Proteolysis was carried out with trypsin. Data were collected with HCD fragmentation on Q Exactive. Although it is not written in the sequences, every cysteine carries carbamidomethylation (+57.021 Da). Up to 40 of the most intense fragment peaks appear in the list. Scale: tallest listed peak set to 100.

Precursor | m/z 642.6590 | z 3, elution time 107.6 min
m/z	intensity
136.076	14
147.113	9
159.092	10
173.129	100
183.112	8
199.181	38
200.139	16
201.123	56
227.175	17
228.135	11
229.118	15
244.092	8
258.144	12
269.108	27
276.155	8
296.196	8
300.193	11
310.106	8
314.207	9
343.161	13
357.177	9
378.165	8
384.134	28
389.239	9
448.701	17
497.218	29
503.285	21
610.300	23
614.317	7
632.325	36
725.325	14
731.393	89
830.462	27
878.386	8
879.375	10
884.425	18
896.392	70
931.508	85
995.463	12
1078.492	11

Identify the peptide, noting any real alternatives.
MHDLIDNGVTVVENLEK
Confidence: 99%

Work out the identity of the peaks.
y1 147.113 | int VT-CO 173.129 | int VT-H2O 183.112 | int LI-CO 199.181 | int NL-CO 200.139 | int VT 201.123 | int LI 227.175 | int NL 228.135 | int DL 229.118 | int EN 244.092 | y2-H2O 258.144 | b2 269.108 | y2 276.155 | int VTV 300.193 | int IDN 343.161 | int ENL 357.177 | b3 384.134 | y3 389.239 | b8^2 448.701 | b4 497.218 | y4 503.285 | b5 610.300 | y5-H2O 614.317 | y5 632.325 | b6 725.325 | y6 731.393 | y7 830.462 | b8-H2O 878.386 | b8 896.392 | y8 931.508 | b9 995.463 | b10-H2O 1078.492